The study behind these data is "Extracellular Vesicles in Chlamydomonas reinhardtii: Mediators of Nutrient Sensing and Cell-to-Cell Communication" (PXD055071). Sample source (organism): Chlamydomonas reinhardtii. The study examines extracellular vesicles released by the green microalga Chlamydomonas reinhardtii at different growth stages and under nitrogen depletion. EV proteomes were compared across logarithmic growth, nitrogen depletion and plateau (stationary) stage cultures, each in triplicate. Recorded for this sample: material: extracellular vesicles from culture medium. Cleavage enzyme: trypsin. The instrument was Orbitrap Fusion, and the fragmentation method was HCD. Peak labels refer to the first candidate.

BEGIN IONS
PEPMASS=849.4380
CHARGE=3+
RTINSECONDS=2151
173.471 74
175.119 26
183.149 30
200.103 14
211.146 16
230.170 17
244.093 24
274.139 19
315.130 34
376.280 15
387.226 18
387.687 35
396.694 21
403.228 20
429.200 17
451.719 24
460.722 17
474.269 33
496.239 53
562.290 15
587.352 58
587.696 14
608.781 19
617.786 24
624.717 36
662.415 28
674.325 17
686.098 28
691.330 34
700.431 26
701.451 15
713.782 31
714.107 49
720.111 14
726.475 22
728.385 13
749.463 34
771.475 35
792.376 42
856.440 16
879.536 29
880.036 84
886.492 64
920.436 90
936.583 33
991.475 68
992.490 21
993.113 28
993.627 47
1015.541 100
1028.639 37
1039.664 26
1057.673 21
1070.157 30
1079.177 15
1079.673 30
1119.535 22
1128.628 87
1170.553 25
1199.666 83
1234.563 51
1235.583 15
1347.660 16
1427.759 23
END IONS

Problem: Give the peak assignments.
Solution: y1 (175.119) | internal QA (200.103) | tag ion (230.170) | internal QD (244.093) | internal AQD (315.130) | y3 (403.228) | internal ALED (429.200) | y4 (474.269) | b3 (562.290) | y5 (587.352) | b4 (691.330) | y6 (700.431) | y7 (771.475) | b5 (792.376) | b6-64 (856.440) | y8 (886.492) | b6 (920.436) | b7 (991.475) | y9 (1015.541) | b8 (1119.535) | y10 (1128.628) | y11 (1199.666) | b9 (1234.563) | b10 (1347.660) | y13 (1427.759)

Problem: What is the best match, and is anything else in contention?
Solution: (tmt)-QGM(ox)ETQAQDLALEDAILALDR (secure)

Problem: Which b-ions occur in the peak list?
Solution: b3, b4, b5, b6, b7, b8, b9 and b10.

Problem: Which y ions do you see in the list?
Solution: y1, y3, y4, y5, y6, y7, y8, y9, y10, y11 and y13.